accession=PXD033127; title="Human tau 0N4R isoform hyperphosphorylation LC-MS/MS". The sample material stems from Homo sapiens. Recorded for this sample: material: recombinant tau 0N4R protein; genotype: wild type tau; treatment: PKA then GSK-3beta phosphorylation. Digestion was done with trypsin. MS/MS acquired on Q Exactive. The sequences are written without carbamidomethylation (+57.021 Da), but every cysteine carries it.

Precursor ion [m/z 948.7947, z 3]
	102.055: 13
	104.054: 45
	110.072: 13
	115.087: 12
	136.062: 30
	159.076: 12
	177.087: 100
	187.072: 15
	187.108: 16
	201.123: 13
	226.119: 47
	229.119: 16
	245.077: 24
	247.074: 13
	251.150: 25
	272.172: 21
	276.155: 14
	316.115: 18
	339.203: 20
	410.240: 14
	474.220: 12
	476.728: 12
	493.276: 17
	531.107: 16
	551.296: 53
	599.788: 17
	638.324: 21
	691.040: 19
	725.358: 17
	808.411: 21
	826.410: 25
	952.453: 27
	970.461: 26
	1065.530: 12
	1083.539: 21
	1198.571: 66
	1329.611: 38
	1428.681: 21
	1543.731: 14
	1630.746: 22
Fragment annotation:
177.087: y2
276.155: y3
251.150: b2
551.296: b5
638.324: b6
725.358: b7
826.410: b8
970.461: b10
1083.539: b11
1198.571: b12
599.788: b12²⁺
1329.611: b13
1428.681: b14
1630.746: b16
159.076: y2-H2O
952.453: b10-H2O
476.728: b10-H2O²⁺
1065.530: b11-H2O
187.072: int(AD)
187.108: int(VS)
201.123: int(LS)
226.119: int(PQ)
229.119: int(ID)
245.077: int(DE)
247.074: int(DM)
316.115: int(ADE)
339.203: int(PQL)
410.240: int(PQLA)
102.055: E immonium
104.054: M immonium
110.072: H immonium
Match: HLSNVSSTGSIDMVDSPQLATLADEVSA, 99%
PTMs: none; Mass error: +4.5 ppm; Explained intensity: 83%; Source protein: Microtubule-associated protein tau (MAPT, P10636); Location: 724-751; Organism: Homo sapiens; Measured neutral mass: 2843.362 Da; Cleavage: one end was not made by the enzyme; Order not fixed by the main ion series: H1-L2, S3-V5, G9-S10, D15-S16, P17-E25, S27-A28